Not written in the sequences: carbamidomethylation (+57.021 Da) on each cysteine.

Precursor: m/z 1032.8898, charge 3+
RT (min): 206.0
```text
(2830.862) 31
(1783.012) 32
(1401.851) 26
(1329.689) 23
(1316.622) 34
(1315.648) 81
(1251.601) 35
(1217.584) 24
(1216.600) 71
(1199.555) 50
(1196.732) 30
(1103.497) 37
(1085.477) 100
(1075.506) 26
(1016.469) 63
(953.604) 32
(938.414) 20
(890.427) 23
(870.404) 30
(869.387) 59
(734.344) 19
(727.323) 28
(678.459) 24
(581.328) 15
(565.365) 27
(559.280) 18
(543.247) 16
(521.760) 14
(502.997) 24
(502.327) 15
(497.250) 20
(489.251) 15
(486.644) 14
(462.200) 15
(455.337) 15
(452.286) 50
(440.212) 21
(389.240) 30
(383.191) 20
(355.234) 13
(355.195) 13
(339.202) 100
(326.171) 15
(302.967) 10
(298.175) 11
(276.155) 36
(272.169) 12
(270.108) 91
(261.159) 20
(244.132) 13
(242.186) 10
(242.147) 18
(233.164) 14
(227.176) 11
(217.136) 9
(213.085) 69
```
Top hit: TVM[Oxidation]NHQAAFSLVGPDLGFIEPLQLLLKE
Confidence: fairly confident
Molecular formula: C142H226N34O41S
Theoretical neutral mass: 3095.6365 Da
Mass error: +3.6 ppm
Intensity explained: 57%
Cleavages seen: 11 of 27
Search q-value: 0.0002
Precursor neutral mass: 3095.648 Da
Fragment annotation:
mz,ion
270.108,GPD internal
276.155,y2
326.171,PDL internal
339.202,PLQ internal
355.234,LQL internal
383.191,GPDL internal
389.240,y3
452.286,PLQL internal
462.200,b4
502.327,y4
543.247,b10-H2O++
678.459,PLQLLL internal
727.323,b6
869.387,b8
953.604,y8
1016.469,b9
1075.506,a10
1085.477,b10-H2O
1103.497,b10
1199.555,b11-NH3
1216.600,b11
1315.648,b12

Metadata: Origin (species): Schistosoma mansoni. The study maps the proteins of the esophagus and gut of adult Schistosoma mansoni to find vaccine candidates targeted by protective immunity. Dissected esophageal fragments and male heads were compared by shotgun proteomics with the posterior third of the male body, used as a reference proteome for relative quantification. Recorded for this sample: material: male posterior third (back end); time: adult, 45 days after mouse infection; sex: male. Digestion protease: trypsin.